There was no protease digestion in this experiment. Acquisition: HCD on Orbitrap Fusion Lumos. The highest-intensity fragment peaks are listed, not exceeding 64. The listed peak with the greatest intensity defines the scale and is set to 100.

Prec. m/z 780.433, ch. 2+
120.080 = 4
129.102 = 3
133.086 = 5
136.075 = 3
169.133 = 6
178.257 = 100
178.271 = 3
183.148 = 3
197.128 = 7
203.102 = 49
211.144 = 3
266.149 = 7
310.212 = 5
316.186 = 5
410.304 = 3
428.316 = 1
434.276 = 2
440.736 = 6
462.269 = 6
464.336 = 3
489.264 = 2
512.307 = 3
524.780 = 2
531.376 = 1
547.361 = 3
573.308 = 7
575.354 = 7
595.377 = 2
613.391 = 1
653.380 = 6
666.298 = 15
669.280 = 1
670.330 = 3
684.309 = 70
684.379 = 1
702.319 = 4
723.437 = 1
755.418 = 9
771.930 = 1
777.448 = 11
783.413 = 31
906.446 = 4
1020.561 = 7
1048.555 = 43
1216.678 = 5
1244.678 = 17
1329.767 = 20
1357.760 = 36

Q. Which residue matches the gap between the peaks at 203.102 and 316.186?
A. Between the peaks lies a gap of 113.084, matching leucine or isoleucine (L/I), for which the residue mass is 113.084.

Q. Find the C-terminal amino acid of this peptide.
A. That is serine (S).

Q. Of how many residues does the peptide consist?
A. Length: 15 residues.

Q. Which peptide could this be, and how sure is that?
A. [Gln->pyro-Glu]-QSPRAFIPPAPVLPS, 99%

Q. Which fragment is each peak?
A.
imm. F: 120.080
internal PV-CO: 169.133
internal IP-CO: 183.148
internal PV: 197.128
y2: 203.102
internal IP: 211.144
internal PPA: 266.149
internal PVL: 310.212
y3: 316.186
b8++: 440.736
internal PPAPV: 462.269
b9++: 489.264
y5: 512.307
b10++: 524.780
b11++: 573.308
internal PPAPVL: 575.354
b6: 670.330
a7: 755.418
y8: 777.448
b7: 783.413
a10: 1020.561
b10: 1048.555
a12: 1216.678
b12: 1244.678
a13: 1329.767
b13: 1357.760

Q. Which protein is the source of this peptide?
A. Spondin-2 (SPON2, Q9BUD6), residues 246 to 260.

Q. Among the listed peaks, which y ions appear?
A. y2, y3, y5 and y8.

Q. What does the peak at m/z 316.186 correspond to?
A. m/z 316.186 is y3: the last 3 residues (LPS), charge 1+.

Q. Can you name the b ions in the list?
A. b6, b7, b8, b9, b10, b11, b12 and b13.